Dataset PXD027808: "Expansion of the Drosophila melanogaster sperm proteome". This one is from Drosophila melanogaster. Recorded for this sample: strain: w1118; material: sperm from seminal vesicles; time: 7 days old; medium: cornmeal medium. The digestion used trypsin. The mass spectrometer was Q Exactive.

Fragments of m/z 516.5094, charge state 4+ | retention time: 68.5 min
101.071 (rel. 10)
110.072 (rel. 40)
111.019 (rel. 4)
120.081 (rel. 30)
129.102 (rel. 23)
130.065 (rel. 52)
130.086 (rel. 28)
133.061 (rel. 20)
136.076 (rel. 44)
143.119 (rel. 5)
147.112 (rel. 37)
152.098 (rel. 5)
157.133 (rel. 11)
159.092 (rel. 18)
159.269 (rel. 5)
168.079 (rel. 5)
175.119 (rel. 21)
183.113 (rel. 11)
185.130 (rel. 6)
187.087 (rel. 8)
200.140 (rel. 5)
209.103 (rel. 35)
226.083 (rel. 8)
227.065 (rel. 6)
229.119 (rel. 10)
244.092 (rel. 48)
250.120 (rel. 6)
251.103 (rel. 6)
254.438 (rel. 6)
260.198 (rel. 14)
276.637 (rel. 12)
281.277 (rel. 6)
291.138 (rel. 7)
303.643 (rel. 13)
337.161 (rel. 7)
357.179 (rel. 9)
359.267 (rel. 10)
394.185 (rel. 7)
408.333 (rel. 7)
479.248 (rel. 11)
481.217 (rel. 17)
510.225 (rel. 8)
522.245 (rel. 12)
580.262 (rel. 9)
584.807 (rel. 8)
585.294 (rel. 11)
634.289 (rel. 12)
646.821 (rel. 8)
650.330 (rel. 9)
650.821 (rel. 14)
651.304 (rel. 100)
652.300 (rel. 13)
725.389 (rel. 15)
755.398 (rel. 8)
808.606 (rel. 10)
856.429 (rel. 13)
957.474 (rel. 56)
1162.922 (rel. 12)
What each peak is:
mz,ion
651.304,b6
957.474,y8
244.092,int DQ
110.072,imm. H
147.112,y1
209.103,b2
130.086,y1-NH3
129.102,y1-H2O
159.092,imm. W
725.389,y6
260.198,y2
856.429,y7
479.248,y8 2+
157.133,int AL-CO
229.119,int LD
101.071,imm. Q
359.267,y3
650.330,y11 2+
357.179,int LDQ
580.262,b5
394.185,b4
337.161,b3
185.130,int AL
Call: AHQGWALDQVTMHNDVLK
Match confidence: secure, 99%
PTMs: none; Chemical formula: C90H139N27O27S; Theoretical neutral mass: 2062.0054 Da; Share of listed intensity explained: 55%; Bond coverage: 12 of 17; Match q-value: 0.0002; Taxon: Drosophila melanogaster; Precursor neutral mass: 2062.008 Da; Stretches of unproven order: A1-H2, D8-V10, H13-D15